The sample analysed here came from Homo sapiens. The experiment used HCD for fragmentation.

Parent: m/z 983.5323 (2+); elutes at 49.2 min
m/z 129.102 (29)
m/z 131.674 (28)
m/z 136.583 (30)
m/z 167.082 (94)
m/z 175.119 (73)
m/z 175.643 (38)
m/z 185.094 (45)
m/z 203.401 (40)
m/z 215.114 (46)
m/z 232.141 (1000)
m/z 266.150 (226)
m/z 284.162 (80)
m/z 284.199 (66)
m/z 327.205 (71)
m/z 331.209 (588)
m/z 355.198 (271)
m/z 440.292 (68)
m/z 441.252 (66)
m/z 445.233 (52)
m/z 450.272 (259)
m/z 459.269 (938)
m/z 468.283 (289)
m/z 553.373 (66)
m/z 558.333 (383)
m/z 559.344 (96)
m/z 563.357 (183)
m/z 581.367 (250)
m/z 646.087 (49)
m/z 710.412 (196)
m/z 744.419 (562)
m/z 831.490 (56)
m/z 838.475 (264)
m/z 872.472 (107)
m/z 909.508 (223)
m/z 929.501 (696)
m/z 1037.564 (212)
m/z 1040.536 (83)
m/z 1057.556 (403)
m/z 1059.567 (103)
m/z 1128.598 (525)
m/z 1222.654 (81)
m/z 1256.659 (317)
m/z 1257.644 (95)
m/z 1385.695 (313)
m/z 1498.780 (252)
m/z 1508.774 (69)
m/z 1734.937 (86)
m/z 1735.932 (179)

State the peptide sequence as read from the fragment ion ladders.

The neutral mass is 1965.050 Da for the 2+ precursor at m/z 983.5323.

With water plus a proton (19.018) as the starting point, the y ladder from the C-terminus reads:
y1 175.119: +156.101 = R
y2 232.141: +57.022 = G
y3 331.209: +99.068 = V
y4 459.269: +128.060 = Q
y5 558.333: +99.064 = V
y6 744.419: +186.086 = W
y7 872.472: +128.053 = Q
y8 929.501: +57.029 = G
y9 1057.556: +128.055 = Q
y10 1128.598: +71.042 = A
y11 1256.659: +128.061 = Q
y12 1385.695: +129.036 = a gap consistent with E
y13 1498.780: +113.085 = L/I
Intact peptide (MH+) less the final y ion: 467.28 = a stretch of undetermined residues

We read the b series from the N-terminus, starting from a proton (1.007):
b2 185.094: +184.087 = a gap that fits P + S (order open)
b3 284.162: +99.068 = V
b4 355.198: +71.036 = A
b5 468.283: +113.085 = L/I
b6 581.367: +113.084 = L/I
b7 710.412: +129.045 = a gap consistent with E
b8 838.475: +128.063 = Q
b9 909.508: +71.033 = A
b10 1037.564: +128.056 = Q
b12 1222.654: +185.090 = a gap that fits A + N, or G + Q (order open)
b? 1734.937: +512.283 = a stretch of undetermined residues
From the final b ion to the whole peptide (MH+ minus water): 213.11 = a gap that fits G + R, or N + V (order open)

Sequence with mass gaps: <184.087>VALL<129.045>QAQGQWVQVGR. L is written for L/I.

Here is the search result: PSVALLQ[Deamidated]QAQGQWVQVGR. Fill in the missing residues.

- PS: calculated 184.085, observed 184.087
- Q[Deamidated]: calculated 129.043, observed 129.045
The peptide's calculated mass is 1965.043 Da.

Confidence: 98%
Fragment ions: 167.082 -> b2-H2O, 175.119 -> y1, 185.094 -> b2, 215.114 -> y2-NH3, 232.141 -> y2, 266.150 -> b3-H2O, 284.162 -> b3, 284.199 -> VAL internal, 327.205 -> a4, 331.209 -> y3, 355.198 -> b4, 450.272 -> b5-H2O, 459.269 -> y4, 468.283 -> b5, 553.373 -> a6, 558.333 -> y5, 563.357 -> b6-H2O, 581.367 -> b6, 710.412 -> b7, 744.419 -> y6, 838.475 -> b8, 872.472 -> y7, 909.508 -> b9, 929.501 -> y8, 1037.564 -> b10, 1040.536 -> y9-NH3, 1057.556 -> y9, 1128.598 -> y10, 1222.654 -> b12, 1256.659 -> y11, 1385.695 -> y12, 1498.780 -> y13, 1734.937 -> b16, 1735.932 -> b16 isotope